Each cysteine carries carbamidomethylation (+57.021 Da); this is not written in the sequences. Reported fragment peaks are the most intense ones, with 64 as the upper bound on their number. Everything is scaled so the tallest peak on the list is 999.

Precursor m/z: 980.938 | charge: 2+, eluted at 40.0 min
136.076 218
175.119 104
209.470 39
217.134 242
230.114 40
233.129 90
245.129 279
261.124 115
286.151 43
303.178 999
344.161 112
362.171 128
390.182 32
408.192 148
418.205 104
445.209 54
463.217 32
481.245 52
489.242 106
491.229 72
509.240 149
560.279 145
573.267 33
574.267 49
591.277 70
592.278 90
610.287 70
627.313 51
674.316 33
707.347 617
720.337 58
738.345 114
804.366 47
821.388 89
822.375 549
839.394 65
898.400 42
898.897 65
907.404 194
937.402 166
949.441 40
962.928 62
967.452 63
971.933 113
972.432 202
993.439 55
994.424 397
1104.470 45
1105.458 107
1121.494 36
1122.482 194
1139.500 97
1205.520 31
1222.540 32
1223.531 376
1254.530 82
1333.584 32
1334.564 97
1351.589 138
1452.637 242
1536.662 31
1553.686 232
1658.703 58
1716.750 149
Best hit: FPYTTQTQGN[+0.9840]N[+0.9840]FAADQR (0.99)
Mods: deamidation on N10 and deamidation on N11
Formula: C85H121N23O31
Theoretical neutral mass: 1959.8599 Da
Share of listed intensity explained: 95%
Backbone bonds with an ion: 16 of 16
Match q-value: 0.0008
From protein: C-phycocyanin alpha subunit (cpcA, Q54715)
Position in protein: 63-79
Organism: Synechocystis sp.
Residues whose order the peaks leave open: none
Fragment matches: 175.12 is y(1) +R; 303.18 is y(2) +Q; 418.21 is y(3) +D; 489.24 is y(4) +A; 560.28 is y(5) +A; 707.35 is y(6) +F; 822.38 is y(7) +N[+0.9840]; 937.40 is y(8) +N[+0.9840]; 994.42 is y(9) +G; 1122.48 is y(10) +Q; 1223.53 is y(11) +T; 1351.59 is y(12) +Q; 1452.64 is y(13) +T; 1553.69 is y(14) +T; 1716.75 is y(15) +Y; 907.40 is y(16)²⁺ +P; 245.13 is b(2) +FP; 408.19 is b(3) +Y; 509.24 is b(4) +T; 610.29 is b(5) +T; 738.35 is b(6) +Q; 839.39 is b(7) +T; 967.45 is b(8) +Q; 1139.50 is b(10) +GN[+0.9840]; 1254.53 is b(11) +N[+0.9840]; 1658.70 is b(15); 286.15 is y(2)-NH3; 804.37 is y(7)-H2O; 1104.47 is y(10)-H2O; 1105.46 is y(10)-NH3; 1205.52 is y(11)-H2O; 1333.58 is y(12)-H2O; 1334.56 is y(12)-NH3; 1536.66 is y(14)-NH3; 898.40 is y(16)-H2O²⁺; 898.90 is y(16)-NH3²⁺; 390.18 is b(3)-H2O; 491.23 is b(4)-H2O; 592.28 is b(5)-H2O; 720.34 is b(6)-H2O; 821.39 is b(7)-H2O; 949.44 is b(8)-H2O; 1121.49 is b(10)-H2O; 217.13 is a(2); 481.25 is a(4); 971.93 is prec-H2O²⁺; 972.43 is prec-NH3²⁺; 230.11 is internal TQ; 233.13 is internal PY-CO; 261.12 is internal PY; 344.16 is internal PYT-H2O; 362.17 is internal PYT; 463.22 is internal PYTT; 591.28 is internal PYTTQ; 136.08 is imm. Y

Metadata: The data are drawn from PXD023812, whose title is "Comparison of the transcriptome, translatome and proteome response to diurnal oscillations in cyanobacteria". Origin (species): Synechocystis sp. PCC 6803 substr. GT-I. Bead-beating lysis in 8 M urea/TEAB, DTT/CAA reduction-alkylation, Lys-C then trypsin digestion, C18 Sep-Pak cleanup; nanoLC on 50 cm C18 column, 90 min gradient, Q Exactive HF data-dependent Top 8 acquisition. Conditions of this sample: strain: PCC 6803 substrain GT-I; material: cells; medium: BG-11; setting: turbidostat photobioreactor, artificial day-night light regime, 7% CO2. The digesting enzyme was trypsin. These are HCD spectra acquired on Q Exactive HF.